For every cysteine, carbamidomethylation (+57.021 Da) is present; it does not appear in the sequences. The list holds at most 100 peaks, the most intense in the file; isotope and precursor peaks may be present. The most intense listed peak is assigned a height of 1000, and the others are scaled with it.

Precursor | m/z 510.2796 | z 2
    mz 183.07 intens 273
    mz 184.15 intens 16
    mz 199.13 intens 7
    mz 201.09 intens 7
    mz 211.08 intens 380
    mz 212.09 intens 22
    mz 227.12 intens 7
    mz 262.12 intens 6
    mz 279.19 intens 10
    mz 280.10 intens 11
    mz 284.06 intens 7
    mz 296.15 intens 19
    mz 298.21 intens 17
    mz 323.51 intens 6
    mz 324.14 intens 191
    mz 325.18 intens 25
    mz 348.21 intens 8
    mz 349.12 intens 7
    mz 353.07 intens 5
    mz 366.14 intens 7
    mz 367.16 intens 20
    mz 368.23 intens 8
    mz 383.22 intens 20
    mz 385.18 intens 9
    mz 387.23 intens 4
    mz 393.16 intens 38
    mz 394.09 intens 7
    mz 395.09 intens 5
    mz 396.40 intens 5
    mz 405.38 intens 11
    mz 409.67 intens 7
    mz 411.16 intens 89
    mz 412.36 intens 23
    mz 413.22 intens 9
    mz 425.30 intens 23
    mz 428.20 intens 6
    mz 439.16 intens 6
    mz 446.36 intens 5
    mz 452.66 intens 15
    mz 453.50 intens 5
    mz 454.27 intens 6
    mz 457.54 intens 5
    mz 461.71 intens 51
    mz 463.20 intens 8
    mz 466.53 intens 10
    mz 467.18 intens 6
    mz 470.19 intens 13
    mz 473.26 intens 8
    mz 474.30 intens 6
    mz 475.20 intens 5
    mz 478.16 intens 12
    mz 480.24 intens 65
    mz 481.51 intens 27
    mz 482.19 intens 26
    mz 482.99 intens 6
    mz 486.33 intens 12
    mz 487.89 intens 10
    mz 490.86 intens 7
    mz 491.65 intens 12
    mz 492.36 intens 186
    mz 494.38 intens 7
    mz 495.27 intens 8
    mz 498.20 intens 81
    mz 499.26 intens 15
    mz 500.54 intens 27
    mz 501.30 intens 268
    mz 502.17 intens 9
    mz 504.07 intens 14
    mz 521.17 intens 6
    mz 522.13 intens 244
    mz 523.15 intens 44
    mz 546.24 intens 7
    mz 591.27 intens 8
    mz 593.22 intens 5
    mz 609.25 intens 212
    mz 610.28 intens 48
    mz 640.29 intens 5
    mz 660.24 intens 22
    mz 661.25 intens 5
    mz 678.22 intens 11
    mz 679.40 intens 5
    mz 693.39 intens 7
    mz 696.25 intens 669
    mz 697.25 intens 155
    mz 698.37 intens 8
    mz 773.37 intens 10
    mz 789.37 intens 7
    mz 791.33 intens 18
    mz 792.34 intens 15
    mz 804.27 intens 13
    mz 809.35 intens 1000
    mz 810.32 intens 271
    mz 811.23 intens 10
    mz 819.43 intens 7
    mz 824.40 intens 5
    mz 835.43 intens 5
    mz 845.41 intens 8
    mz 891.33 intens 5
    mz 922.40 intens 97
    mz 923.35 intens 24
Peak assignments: 809.35 y7 | 696.25 y6 | 211.08 b2 | 183.07 a2 | 810.32 y7 iso1 | 501.30 parent-H2O^2 | 522.13 y4 | 609.25 y5 | 324.14 b3 | 697.25 y6 iso1 | 922.40 y8 | 411.16 b4 | 498.20 b5 | 480.24 b5-H2O | 461.71 y8^2 | 610.28 y5 iso1 | 523.15 y4 iso1 | 393.16 b4-H2O | 923.35 y8 iso1 | 425.30 y3 | 383.22 a4 | 499.26 b5 iso1 | 394.09 b4-H2O iso1
Ranked matches:
#1 PLLSSPYSR | very strong, 99%
Mods: none | Elemental formula: C46H74N12O14 | Theoretical neutral mass: 1018.5447 Da | Precursor mass error: -0.1 ppm | Explained intensity: 82% | Termini: one end was not made by the enzyme | Order not shown by the fragments: Y7-R9

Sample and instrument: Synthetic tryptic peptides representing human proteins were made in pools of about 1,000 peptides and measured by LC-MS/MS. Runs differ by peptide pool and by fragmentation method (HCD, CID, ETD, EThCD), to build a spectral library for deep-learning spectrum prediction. Sample conditions: run type: standard; material: synthetic tryptic peptide pool. Instrument used: Orbitrap Fusion ETD. Fragmentation used: CID. Expect fragment mass errors of up to 0.5 m/z. The peptides are synthetic standards.